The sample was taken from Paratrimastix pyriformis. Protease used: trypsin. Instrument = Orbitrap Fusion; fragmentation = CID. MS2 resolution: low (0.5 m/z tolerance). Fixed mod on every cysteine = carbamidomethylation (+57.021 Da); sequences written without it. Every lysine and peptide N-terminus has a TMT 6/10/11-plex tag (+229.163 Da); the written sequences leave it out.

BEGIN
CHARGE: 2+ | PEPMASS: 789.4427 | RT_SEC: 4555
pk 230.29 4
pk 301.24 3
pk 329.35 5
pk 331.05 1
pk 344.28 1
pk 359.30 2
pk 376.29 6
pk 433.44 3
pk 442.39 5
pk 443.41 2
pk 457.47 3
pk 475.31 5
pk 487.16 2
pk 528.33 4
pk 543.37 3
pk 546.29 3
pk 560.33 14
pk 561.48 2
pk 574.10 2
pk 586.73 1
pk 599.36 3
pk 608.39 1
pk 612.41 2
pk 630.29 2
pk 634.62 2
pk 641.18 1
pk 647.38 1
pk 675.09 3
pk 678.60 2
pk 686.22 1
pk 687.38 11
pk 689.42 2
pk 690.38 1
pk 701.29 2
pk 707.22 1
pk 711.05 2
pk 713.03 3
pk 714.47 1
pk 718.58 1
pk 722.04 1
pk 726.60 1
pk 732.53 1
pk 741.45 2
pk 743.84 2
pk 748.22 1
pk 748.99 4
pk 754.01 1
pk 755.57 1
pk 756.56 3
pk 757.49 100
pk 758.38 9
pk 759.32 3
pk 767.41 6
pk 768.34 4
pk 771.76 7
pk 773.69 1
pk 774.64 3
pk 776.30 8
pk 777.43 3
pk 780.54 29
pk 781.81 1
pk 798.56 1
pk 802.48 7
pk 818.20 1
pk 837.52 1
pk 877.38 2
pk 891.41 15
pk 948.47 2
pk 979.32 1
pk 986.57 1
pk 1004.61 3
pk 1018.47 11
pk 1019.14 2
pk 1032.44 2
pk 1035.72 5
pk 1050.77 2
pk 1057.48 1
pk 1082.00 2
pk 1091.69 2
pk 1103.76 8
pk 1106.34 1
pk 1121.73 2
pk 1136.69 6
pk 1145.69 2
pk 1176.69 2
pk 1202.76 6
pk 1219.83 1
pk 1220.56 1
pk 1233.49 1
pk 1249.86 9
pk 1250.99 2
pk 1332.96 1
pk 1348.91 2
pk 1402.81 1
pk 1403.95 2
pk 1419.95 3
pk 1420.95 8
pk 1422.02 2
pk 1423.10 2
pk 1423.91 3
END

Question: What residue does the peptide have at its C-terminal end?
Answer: K = lysine.

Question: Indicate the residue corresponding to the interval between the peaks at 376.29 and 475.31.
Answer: Gap: 99.02 | Match: valine (V) | Residue mass: 99.07

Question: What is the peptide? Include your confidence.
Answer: EQSSDDLVVK [0.99]

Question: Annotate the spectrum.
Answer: 376.29 = y1, 475.31 = y2, 687.38 = y4, 802.48 = y5, 776.30 = b5, 891.41 = b6, 780.54 = precursor-18^2, 777.43 = b5+i

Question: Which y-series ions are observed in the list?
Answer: y1, y2, y4 and y5.